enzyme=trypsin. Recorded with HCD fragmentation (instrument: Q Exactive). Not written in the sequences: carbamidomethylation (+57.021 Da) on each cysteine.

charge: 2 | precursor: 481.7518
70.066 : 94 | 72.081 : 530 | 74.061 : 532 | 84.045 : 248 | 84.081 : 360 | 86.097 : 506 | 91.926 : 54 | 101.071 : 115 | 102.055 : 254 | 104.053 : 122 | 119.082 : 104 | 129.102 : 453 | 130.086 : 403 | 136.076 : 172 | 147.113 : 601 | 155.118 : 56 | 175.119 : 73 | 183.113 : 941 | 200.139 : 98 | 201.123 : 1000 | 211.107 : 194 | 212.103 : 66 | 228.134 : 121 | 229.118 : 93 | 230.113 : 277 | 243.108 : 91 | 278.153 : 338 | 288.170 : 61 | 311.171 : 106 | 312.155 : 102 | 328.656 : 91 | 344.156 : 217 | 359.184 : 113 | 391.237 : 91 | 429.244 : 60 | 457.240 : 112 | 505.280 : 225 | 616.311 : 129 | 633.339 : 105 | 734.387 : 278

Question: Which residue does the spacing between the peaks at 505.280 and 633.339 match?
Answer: The gap is 128.059, which matches glutamine (Q), residue mass 128.059.

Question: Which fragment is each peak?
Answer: 147.113 = y1; 278.153 = y2; 391.237 = y3; 505.280 = y4; 633.339 = y5; 734.387 = y6; 229.118 = b2; 129.102 = y1-H2O; 130.086 = y1-NH3; 616.311 = y5-NH3; 359.184 = y6-NH3 2+; 211.107 = b2-H2O; 312.155 = b3-H2O; 102.055 = a1; 201.123 = a2; 200.139 = int. NI-CO; 212.103 = int. TQ-H2O; 228.134 = int. NI; 230.113 = int. TQ; 243.108 = int. QN; 344.156 = int. TQN; 457.240 = int. TQNI; 72.081 = imm V; 74.061 = imm T; 84.045 = imm E-H2O; 84.081 = imm K-NH3; 86.097 = imm L/I; 101.071 = imm Q; 104.053 = imm M

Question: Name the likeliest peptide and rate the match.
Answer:
#1 EVTQNIMK (99%)

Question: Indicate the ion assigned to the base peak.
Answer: The signal at m/z 201.123 is annotated a2: the first 2 residues (EV), charge 1+, minus CO.

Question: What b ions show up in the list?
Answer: b2.